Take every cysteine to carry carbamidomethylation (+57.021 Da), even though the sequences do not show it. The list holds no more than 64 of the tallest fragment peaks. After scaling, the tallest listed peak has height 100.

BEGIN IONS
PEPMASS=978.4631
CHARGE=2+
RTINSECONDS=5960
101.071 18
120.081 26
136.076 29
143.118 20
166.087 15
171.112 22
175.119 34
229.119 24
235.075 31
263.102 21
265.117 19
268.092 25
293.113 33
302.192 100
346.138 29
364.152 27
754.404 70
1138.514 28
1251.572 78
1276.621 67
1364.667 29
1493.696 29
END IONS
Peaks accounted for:
* 1251.572 = y10
* 175.119 = y1
* 293.113 = b2
* 346.138 = b3-H2O
* 136.076 = immonium Y
* 1493.696 = y12
* 1364.667 = y11
* 1138.514 = y9
* 364.152 = b3
* 229.119 = int. VE
* 171.112 = int. AV
* 143.118 = int. AV-CO
* 265.117 = a2
Rank 1: EYAVEILDENAEEYLR, 90%
Modified residues: none
Precursor mass error: -2.2 ppm
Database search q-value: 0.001
Protein: EGF-like domain-containing protein (PHATRDRAFT_42990, B7FQ92)
Order taken from the database: E1-Y2, D8-L15

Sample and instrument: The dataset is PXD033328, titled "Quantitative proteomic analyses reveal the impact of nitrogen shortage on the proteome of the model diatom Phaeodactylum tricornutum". Sample origin: Phaeodactylum tricornutum. The sample: strain: Pt1 CCMP2561; material: cells; time: 7 days. Cleavage enzyme: trypsin. MS2 spectra: HCD, acquired on Q Exactive HF.